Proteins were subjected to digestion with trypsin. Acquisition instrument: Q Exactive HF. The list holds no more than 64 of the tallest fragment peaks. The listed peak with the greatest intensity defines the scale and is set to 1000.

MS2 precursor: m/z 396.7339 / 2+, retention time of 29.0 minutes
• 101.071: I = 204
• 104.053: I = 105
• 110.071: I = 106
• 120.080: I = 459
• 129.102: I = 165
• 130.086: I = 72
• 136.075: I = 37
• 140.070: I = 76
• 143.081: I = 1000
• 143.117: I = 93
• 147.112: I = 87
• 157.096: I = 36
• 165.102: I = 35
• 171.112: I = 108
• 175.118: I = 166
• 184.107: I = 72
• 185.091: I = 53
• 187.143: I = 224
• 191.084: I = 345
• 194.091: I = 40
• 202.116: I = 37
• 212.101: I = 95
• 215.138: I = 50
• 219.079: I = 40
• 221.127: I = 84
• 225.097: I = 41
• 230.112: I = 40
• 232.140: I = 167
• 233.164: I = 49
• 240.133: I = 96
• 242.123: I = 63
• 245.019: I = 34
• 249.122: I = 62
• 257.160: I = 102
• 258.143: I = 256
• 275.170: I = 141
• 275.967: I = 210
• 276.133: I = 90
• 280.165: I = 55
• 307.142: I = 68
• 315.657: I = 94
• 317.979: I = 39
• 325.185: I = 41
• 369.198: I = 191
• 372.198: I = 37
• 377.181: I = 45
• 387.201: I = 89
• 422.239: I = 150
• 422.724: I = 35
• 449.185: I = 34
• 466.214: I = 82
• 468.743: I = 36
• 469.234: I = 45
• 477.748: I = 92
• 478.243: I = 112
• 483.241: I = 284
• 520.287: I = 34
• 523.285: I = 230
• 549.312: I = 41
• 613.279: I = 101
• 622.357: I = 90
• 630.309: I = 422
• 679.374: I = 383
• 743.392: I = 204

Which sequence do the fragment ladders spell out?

The precursor m/z of 396.7339 at charge 2+ translates to a neutral mass of 791.453 Da.

Reading from the C-terminal end, the y series starts at water plus a proton (19.018):
y1 147.112: +128.094 = K
y2 275.170: +128.058 = Q
y3 422.239: +147.069 = F
y4 523.285: +101.046 = T
y5 622.357: +99.072 = V
y6 679.374: +57.017 = G
Beyond the last y ion, up to the whole peptide (MH+): 113.09 = L/I

Answer: the peptide is LGVTFQK, with calculated mass 791.454 Da. Telling L from I takes more than these masses.

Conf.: 99%
Marked peaks: y1 +K 147.112; y2 +Q 275.170; y3 +F 422.239; y4 +T 523.285; y5 +V 622.357; y6 +G 679.374; b2 +LG 171.112; y1-H2O 129.102; y1-NH3 130.086; y2-H2O 257.160; y2-NH3 258.143; a2 143.117; int(TFQ) 377.181; imm(Q) 101.071; imm(F) 120.080
Likely interfering peptide: SMQTLFNHGR, charge 3, m/z 397.53; its peaks: y1 175.118; b2 219.079; y2 232.140; y3 369.198; y4 483.241; y5 630.309; y6 743.392